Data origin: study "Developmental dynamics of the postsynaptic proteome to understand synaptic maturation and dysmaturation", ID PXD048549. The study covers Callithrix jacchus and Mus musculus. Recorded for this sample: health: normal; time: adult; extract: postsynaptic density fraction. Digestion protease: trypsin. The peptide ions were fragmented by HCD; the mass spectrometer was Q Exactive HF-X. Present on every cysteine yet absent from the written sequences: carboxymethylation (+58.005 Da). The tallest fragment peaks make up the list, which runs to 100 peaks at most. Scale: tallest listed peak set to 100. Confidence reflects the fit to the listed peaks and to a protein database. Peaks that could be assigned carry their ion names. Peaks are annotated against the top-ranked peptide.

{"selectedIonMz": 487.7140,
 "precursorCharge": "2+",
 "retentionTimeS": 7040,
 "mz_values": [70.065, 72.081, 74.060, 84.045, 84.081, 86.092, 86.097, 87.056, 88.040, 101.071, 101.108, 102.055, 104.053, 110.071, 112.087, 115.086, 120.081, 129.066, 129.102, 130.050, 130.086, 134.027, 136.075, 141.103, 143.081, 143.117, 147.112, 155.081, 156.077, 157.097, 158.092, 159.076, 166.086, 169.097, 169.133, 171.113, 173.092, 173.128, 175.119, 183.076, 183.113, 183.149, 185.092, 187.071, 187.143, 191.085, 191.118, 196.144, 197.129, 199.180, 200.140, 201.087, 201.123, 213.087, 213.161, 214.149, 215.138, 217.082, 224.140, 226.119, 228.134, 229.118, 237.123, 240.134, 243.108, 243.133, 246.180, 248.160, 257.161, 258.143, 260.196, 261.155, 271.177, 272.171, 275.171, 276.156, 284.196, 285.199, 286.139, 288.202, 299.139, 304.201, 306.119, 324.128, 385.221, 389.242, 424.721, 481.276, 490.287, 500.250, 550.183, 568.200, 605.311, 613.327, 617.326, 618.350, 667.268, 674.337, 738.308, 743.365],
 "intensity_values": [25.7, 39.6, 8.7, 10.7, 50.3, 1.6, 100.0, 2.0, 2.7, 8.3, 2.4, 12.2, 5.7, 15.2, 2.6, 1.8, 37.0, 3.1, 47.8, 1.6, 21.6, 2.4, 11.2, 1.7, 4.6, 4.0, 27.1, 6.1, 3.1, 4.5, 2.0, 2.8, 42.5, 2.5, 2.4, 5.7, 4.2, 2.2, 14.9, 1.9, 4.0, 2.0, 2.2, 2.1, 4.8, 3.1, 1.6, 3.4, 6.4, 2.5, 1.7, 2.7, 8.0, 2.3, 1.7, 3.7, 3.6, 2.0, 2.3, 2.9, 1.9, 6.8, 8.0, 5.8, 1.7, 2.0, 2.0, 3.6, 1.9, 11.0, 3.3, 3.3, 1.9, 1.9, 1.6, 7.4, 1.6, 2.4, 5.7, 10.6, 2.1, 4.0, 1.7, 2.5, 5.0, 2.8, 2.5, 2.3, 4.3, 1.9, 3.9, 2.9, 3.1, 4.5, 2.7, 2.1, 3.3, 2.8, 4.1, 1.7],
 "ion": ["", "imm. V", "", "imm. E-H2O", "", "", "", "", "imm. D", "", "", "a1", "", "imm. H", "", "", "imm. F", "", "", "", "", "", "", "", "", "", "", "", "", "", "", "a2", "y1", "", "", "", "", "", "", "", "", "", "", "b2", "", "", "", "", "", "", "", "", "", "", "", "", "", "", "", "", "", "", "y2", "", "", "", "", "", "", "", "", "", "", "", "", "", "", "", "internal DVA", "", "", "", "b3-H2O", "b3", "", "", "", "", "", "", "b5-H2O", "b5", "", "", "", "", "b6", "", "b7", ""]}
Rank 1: EGHEDVAAF
Confidence: 60%
Runners-up: none of these (prob. 40%)
Precursor neutral mass: 973.413 Da